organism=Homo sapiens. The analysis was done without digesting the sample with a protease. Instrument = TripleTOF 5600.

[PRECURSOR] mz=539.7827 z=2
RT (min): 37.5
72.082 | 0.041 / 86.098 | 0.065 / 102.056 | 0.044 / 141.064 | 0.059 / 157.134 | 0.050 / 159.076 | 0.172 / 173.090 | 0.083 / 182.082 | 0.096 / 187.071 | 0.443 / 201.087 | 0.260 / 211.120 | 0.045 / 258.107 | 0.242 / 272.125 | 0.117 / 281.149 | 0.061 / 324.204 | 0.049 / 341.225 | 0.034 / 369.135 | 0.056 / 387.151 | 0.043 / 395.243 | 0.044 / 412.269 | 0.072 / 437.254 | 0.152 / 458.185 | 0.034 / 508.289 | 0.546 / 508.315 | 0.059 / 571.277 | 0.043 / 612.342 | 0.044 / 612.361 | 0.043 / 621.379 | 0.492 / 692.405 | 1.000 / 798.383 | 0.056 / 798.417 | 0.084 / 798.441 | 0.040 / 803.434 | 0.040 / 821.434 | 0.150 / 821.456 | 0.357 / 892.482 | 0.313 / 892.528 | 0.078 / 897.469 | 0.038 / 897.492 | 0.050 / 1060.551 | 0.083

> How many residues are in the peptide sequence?
Residue count: 10.

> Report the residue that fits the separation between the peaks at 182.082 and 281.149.
The gap equals 99.067 and corresponds to valine (V), which has a residue mass of 99.068.

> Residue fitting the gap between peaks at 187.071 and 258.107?
Spacing 71.036 -> alanine (A), residue mass 71.037.

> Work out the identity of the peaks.
y(1) +Y	182.082
y(2) +V	281.149
y(3) +R	437.254
y(4) +A	508.289
y(5) +L	621.379
y(6) +A	692.405
y(7) +E	821.456
y(8) +A	892.482
b(2) +GE	187.071
b(3) +A	258.107
b(4) +E	387.151
b(5) +A	458.185
b(6) +L	571.277
b(8) +AR	798.417
b(9) +V	897.469
y(7)-H2O	803.434
b(4)-H2O	369.135
a(2)	159.076
int. EA	201.087
int. AEA	272.125
int. ALAR	412.269
immonium V	72.082
immonium L/I	86.098
immonium E	102.056

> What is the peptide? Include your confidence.
- GEAEALARVY	very strong, 99%

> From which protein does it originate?
Nuclear receptor ROR-beta (RORB, Q92753), residues 124 to 133.

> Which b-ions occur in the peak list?
b2, b3, b4, b5, b6, b8 and b9.

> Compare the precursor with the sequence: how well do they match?
The m/z calculates to 539.7800, so the error is +5.0 ppm.